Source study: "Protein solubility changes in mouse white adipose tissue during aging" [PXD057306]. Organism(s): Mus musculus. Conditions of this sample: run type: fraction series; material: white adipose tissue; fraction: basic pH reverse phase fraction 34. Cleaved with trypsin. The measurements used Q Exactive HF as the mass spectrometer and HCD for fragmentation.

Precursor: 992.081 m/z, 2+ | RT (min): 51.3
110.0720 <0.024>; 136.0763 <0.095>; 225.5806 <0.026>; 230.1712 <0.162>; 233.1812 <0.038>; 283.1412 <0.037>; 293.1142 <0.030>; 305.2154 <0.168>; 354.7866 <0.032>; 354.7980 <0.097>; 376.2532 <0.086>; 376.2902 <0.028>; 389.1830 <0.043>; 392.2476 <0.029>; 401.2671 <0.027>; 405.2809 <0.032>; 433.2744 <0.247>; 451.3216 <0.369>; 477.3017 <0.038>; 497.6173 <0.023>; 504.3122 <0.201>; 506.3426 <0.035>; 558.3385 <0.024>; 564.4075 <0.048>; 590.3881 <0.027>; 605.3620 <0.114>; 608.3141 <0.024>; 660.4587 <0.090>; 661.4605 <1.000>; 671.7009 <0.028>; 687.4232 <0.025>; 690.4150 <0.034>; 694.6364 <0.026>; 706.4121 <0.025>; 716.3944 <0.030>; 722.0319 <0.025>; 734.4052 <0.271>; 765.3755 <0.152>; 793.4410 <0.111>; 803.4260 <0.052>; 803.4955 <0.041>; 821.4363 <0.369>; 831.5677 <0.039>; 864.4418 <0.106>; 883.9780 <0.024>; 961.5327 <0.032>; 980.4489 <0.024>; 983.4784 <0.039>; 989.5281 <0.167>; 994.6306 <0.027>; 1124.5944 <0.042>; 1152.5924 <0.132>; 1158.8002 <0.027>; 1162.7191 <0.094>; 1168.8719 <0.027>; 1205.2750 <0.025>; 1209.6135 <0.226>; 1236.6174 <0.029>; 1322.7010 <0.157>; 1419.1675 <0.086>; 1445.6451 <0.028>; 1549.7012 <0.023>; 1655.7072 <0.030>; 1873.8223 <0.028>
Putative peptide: [TMTpro]-QATESPAYGIPLK[TMTpro]
Estimated probability: 0.99
Runners-up: none in contention
Mods: a TMTpro tag on the N-terminus and a TMTpro tag on K13
Chemical formula: C78[13C]14H149N17[15N]4O26
Calculated monoisotopic mass: 1982.1334 Da
Explained intensity: 71%
Bonds covered: 11 of 12
Protein's organism: Mus musculus
Peak labels: 451.3216: y1, 564.4075: y2, 661.4605: y3, 831.5677: y5, 994.6306: y6, 1162.7191: y8, 433.2744: b1, 504.3122: b2, 605.3620: b3, 734.4052: b4, 821.4363: b5, 989.5281: b7, 1152.5924: b8, 1209.6135: b9, 1322.7010: b10, 716.3944: b4-H2O, 803.4260: b5-H2O, 405.2809: a1, 706.4121: a4, 793.4410: a5, 961.5327: a7, 1124.5944: a8, 389.1830: internal PAYG, 136.0763: imm(Y), 305.2154: whole tag